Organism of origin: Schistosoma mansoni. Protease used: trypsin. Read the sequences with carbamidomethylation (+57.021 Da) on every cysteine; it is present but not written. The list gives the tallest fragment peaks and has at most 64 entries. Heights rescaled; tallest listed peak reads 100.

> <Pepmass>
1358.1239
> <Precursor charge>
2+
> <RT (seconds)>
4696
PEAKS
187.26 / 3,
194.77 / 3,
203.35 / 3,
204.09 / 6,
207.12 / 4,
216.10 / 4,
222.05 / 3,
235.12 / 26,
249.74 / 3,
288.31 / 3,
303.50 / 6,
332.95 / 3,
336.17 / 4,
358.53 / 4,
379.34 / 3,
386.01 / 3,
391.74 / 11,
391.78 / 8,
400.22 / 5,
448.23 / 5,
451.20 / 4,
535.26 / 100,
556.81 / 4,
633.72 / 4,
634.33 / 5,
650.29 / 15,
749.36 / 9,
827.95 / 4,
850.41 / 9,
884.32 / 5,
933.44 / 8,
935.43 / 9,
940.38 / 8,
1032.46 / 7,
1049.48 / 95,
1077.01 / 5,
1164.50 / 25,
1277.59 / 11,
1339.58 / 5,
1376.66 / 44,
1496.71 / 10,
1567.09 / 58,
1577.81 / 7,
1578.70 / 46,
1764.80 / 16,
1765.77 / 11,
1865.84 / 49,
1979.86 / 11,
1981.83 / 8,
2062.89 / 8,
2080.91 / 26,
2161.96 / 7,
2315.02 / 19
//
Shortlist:
  LANTPHTDTWSDVIDNWVDSSWR 99%
Elemental formula: C120H171N33O40; Monoisotopic mass: 2714.2361 Da; Error: -1.1 ppm; Explained intensity: 66%; Protein match: Major egg antigen (A0A5K4F2D7); Location: 46-68; Organism: Schistosoma mansoni; Precursor neutral mass: 2714.233 Da; Residues whose order the peaks leave open: L1-T4, P5-H6, T7-D8, S11-D12, S21-R23
Fragment ions: 207.12 int(PH-CO), 216.10 int(NT), 235.12 int(PH), 336.17 int(TPH), 400.22 b4, 448.23 y3, 451.20 int(PHTD), 535.26 y4, 634.33 b6, 650.29 y5, 749.36 y6, 850.41 b8, 933.44 y15 2+, 935.43 y7, 1032.46 y8-NH3, 1049.48 y8, 1164.50 y9, 1277.59 y10, 1339.58 b12, 1376.66 y11, 1578.70 y13, 1764.80 y14, 1865.84 y15